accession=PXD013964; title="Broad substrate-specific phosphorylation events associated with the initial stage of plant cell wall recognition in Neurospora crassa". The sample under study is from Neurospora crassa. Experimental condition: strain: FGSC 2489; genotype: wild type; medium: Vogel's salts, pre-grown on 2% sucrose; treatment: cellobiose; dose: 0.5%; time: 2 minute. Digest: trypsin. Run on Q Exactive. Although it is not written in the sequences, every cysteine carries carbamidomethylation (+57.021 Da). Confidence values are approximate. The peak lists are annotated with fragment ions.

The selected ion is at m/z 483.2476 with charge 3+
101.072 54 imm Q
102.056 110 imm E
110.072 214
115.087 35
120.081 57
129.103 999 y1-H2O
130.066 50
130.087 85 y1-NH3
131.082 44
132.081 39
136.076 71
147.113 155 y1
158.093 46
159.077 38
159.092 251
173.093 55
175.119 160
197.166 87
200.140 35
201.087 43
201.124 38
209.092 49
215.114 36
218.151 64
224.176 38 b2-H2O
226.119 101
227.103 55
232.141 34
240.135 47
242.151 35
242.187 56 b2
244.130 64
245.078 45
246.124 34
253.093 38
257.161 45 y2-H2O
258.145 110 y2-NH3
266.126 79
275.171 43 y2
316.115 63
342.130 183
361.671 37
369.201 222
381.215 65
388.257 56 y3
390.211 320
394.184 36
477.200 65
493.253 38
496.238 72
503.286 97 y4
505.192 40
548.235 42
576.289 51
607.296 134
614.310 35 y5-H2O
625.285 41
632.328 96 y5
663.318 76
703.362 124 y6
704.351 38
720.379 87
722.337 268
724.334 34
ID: LKEESSAAEDLQK, probability 0.99
Modified residues: none; Error: +0.5 ppm; Share of listed intensity explained: 35%; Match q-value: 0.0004; Precursor neutral mass: 1446.721 Da